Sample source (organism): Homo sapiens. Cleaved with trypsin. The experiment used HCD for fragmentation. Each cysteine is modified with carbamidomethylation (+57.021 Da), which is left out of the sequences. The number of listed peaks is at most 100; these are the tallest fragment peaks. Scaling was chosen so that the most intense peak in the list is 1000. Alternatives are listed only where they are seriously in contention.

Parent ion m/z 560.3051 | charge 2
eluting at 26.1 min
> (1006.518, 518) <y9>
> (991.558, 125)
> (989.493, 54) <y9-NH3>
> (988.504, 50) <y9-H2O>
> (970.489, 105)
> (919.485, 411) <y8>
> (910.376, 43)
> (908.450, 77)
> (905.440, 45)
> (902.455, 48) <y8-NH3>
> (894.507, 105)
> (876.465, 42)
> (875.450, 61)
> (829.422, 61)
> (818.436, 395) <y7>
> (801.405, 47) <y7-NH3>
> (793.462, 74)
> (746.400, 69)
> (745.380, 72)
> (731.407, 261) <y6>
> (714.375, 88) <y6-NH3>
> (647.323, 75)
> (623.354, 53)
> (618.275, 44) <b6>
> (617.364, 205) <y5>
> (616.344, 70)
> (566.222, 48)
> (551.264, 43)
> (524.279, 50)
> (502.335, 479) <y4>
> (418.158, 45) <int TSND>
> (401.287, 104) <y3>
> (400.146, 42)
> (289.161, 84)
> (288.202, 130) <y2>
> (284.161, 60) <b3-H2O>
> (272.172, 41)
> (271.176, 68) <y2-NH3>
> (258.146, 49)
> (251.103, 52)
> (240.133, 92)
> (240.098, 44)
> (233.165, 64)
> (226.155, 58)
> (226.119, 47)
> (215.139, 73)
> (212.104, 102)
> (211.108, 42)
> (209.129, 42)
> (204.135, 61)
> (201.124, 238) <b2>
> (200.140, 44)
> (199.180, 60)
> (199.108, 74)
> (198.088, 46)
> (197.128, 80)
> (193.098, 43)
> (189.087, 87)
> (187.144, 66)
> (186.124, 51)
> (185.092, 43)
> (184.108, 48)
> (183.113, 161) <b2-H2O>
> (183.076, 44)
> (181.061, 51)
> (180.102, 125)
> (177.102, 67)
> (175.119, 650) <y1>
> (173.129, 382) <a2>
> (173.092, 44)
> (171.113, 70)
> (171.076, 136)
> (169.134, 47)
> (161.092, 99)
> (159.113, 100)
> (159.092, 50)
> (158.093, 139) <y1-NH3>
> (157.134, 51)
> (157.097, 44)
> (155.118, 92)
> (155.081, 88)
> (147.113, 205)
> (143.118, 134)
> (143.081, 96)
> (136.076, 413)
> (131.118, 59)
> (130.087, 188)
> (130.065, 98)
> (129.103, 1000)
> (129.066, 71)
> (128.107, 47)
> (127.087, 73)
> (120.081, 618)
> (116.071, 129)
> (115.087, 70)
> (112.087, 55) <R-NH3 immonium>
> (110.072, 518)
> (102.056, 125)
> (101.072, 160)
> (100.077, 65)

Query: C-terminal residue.
Arginine [R].

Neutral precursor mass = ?
Neutral mass: 1118.596 Da; formula: (m/z − 1.00728) × 2.

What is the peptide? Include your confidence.
ISTSNDTIIR - secure, 99%